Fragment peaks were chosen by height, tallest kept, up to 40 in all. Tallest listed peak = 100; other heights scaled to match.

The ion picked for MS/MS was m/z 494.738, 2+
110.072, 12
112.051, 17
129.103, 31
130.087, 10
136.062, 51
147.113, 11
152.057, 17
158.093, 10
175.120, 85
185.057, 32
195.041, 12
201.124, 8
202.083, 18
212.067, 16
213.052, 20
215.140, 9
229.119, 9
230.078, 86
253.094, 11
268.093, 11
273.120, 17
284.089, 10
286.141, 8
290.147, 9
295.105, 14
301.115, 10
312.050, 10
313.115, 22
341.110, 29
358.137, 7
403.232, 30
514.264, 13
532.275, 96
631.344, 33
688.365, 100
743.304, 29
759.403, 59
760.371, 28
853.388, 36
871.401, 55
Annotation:
ion	m/z
y1-NH3	158.093
y1	175.120
internal-VE-CO	201.124
a2	202.083
b2-H2O	212.067
b2-NH3	213.052
internal-VE	229.119
b2	230.078
a3	273.120
b3-NH3	284.089
internal-GVE	286.141
y2	290.147
b3	301.115
b4-NH3	341.110
b4	358.137
y3	403.232
y4-H2O	514.264
y4	532.275
y5	631.344
y6	688.365
y7	759.403
Putative IDs:
1. DNAGVEIDR	99%
PTMs: none | Molecular formula: C39H65N13O17 | Intensity explained: 62% | Bonds covered: 7 of 8 | Source protein: Rootletin-like coiled-coil domain-containing protein (A0A913X998) | Protein positions: 1127-1135

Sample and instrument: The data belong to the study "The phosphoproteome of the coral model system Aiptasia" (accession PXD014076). organism=Exaiptasia diaphana. The protease used was trypsin. Charge deconvolution was applied to those fragments whose charge was readable.